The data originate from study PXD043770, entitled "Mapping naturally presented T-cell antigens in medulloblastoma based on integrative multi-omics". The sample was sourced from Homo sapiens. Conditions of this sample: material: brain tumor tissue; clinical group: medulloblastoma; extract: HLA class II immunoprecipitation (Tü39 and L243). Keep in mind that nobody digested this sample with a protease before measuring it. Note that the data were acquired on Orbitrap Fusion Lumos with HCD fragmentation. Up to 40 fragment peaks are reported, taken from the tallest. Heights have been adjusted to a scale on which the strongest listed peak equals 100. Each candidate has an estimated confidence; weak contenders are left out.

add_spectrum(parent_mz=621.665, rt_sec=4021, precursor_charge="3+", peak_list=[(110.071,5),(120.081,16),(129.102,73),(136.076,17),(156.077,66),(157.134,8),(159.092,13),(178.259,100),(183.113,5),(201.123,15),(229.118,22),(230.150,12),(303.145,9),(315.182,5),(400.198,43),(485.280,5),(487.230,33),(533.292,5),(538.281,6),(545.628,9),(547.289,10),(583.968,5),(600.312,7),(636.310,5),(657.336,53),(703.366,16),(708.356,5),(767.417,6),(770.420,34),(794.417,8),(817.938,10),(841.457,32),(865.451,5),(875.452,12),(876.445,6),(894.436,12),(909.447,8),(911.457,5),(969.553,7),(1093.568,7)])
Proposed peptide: IDTKSYWKALGISPFH
Reliability: 99%
Modifications: none | Molecular formula: C89H131N21O23 | Share of listed intensity explained: 68% | Bonds covered: 14 of 15 | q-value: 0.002 | Protein's organism: Homo sapiens | Neutral mass: 1861.973 Da | Order not shown by the fragments: S5-Y6
Marked peaks: 156.077 -> y1; 657.336 -> y6; 400.198 -> y3; 770.420 -> y7; 487.230 -> y4; 841.457 -> y8; 229.118 -> b2; 136.076 -> imm. Y; 703.366 -> y12^2; 120.081 -> imm. F; 201.123 -> a2; 159.092 -> imm. W; 875.452 -> y15^2; 894.436 -> b7; 230.150 -> internal TK; 817.938 -> y14^2; 547.289 -> b9^2; 303.145 -> y2; 545.628 -> y14^3; 969.553 -> y9; 600.312 -> y5; 1093.568 -> b9; 767.417 -> y13^2; 538.281 -> b9-H2O^2; 708.356 -> b6; 485.280 -> y9^2; 583.968 -> y15^3; 315.182 -> internal WK; 110.071 -> imm. H